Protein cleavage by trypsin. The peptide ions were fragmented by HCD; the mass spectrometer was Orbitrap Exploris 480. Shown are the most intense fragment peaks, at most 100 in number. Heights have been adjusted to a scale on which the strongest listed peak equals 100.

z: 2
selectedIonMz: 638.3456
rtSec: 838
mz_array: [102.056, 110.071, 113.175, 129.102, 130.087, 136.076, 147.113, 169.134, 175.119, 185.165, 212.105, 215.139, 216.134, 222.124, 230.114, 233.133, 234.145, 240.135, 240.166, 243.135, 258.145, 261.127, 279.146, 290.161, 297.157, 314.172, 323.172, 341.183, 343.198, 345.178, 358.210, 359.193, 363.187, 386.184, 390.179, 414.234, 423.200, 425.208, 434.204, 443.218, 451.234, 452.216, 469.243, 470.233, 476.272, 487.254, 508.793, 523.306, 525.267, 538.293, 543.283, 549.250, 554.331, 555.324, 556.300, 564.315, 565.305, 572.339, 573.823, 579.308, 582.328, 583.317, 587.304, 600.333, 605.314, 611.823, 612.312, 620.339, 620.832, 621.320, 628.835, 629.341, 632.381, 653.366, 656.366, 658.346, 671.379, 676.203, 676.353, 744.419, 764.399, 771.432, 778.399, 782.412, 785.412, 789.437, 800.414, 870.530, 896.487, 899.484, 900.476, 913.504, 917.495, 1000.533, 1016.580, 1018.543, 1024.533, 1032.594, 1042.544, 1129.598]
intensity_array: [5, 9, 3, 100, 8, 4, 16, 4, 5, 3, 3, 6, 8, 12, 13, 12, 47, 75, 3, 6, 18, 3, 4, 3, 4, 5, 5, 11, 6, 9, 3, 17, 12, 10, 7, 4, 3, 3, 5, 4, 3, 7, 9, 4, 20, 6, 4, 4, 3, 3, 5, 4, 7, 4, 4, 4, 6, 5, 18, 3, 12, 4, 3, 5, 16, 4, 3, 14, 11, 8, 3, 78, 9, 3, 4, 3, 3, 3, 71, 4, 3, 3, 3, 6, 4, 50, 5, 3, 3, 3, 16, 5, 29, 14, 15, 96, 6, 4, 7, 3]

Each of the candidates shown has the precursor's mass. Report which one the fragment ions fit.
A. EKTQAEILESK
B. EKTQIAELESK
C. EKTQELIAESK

The answer is B, EKTQIAELESK. Count of matched b and y ions: 14 for A, 18 for B and 12 for C.

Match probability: 99%
Peak identities: y1+ at 147.113, y2+ at 234.145, y3+ at 363.187, y4+ at 476.272, y5+ at 605.314, y6+ at 676.353, y7+ at 789.437, y8+ at 917.495, y9+ at 1018.543, y10++ at 573.823, b2+ at 258.145, b3+ at 359.193, b4+ at 487.254, b5+ at 600.333, b6+ at 671.379, b7+ at 800.414, b8+ at 913.504, b9+ at 1042.544, y1-H2O+ at 129.102, y1-NH3+ at 130.087, y2-H2O+ at 216.134, y3-H2O+ at 345.178, y5-H2O+ at 587.304, y6-H2O+ at 658.346, y7-H2O+ at 771.432, y8-H2O+ at 899.484, y8-NH3+ at 900.476, y9-H2O+ at 1000.533, y10-NH3++ at 565.305, b2-H2O+ at 240.135, b3-H2O+ at 341.183, b4-H2O+ at 469.243, b5-H2O+ at 582.328, b6-H2O+ at 653.366, b7-H2O+ at 782.412, b9-H2O+ at 1024.533, a1+ at 102.056, a5+ at 572.339, prec-H2O++ at 629.341, int. TQ-H2O at 212.105, int. EL-CO at 215.139, int. TQ at 230.114, int. EL at 243.135, int. IAE at 314.172, int. TQI at 343.198, int. KTQ at 358.210, int. TQIA at 414.234